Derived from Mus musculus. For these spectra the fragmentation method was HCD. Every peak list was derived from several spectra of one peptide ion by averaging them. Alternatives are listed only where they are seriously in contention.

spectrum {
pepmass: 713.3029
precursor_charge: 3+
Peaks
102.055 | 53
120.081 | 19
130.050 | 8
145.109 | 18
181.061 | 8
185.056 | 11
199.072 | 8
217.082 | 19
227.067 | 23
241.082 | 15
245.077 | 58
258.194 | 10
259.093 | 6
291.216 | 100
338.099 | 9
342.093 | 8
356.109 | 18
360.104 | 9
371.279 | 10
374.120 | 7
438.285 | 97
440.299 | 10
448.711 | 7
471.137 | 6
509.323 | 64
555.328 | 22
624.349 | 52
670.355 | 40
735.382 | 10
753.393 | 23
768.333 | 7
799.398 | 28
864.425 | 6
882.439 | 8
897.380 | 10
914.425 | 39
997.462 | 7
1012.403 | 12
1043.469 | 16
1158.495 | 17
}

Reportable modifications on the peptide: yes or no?
Yes. Modification entry: an iTRAQ 4-plex tag on the N-terminus, phosphorylation on S3 and an iTRAQ 4-plex tag on K15.

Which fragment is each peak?
y1 +K[iTRAQ4plex] = 291.216, y2 +F = 438.285, y3 +A = 509.323, y4 +D = 624.349, y5 +E = 753.393, y6 +E = 882.439, y7 +D = 997.462, b1 +[iTRAQ4plex]-I = 258.194, b2 +L = 371.279, b5 +S[Phospho]DD = 768.333, b6 +E = 897.380, b7 +D = 1012.403, y5-H2O = 735.382, y6-H2O = 864.425, b3-H3PO4 = 440.299, b4-H3PO4 = 555.328, b5-H3PO4 = 670.355, b6-H3PO4 = 799.398, b7-H3PO4 = 914.425, b8-H3PO4 = 1043.469, b9-H3PO4 = 1158.495, internal DE-CO = 217.082, internal DE-H2O = 227.067, internal EE-H2O = 241.082, internal DE = 245.077, internal EE = 259.093, internal DDE-H2O = 342.093, internal EDE-H2O = 356.109, internal DDE = 360.104, internal EDE = 374.120, Imm-E = 102.055, Imm-F = 120.081, whole tag = 145.109

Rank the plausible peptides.
[iTRAQ4plex]-ILS[Phospho]DDEDEDEEDAFK[iTRAQ4plex] (confidence 0.99)

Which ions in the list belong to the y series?
y1, y2, y3, y4, y5, y6 and y7.

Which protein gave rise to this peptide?
DNA excision repair protein ERCC-6-like (Ercc6l, Q8BHK9), residues 1019 to 1033.

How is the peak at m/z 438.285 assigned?
The identity of the m/z 438.285 peak is y2: the last 2 residues (FK), charge 1+.